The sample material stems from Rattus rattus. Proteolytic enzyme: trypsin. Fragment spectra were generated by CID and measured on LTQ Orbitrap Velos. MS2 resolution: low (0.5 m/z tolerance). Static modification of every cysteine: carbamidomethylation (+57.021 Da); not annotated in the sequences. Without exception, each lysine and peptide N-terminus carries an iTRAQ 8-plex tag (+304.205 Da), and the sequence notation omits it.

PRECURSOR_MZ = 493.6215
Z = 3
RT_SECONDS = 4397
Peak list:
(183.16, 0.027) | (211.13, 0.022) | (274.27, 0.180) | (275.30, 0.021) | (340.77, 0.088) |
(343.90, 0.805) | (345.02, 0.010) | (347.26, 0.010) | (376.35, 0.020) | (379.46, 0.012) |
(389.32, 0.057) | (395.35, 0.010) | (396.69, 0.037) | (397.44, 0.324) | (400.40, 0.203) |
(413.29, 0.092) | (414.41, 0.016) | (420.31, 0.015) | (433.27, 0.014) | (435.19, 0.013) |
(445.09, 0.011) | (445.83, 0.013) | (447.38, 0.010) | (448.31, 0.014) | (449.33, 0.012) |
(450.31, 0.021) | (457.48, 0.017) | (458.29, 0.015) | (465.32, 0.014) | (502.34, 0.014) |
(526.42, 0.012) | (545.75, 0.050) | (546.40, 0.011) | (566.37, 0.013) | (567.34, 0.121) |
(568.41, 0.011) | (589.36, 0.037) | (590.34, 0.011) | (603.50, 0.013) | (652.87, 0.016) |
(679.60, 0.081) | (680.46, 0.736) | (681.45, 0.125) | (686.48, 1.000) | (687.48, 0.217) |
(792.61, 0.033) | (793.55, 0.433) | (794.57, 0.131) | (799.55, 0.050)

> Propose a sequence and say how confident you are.
DFILPISDVR
Reliability: very high, 99%

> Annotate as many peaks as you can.
274.27: y2, 389.32: y3, 589.36: y5, 686.48: y6, 343.90: y6++, 799.55: y7, 400.40: y7++, 567.34: b2, 680.46: b3, 340.77: b3++, 793.55: b4, 397.44: b4++, 545.75: b7++, 568.41: b2 isotope, 590.34: y5 isotope, 681.45: b3 isotope, 687.48: y6 isotope, 794.57: b4 isotope

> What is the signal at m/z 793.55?
m/z 793.55 is assigned as b4, that is, the first 4 residues (DFIL), charge 1+.

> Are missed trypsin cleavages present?
Missed sites: 0.

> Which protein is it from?
Monofunctional C1-tetrahydrofolate synthase, mitochondrial (Mthfd1l, B2GUZ3, Rattus norvegicus), residues 925 to 934.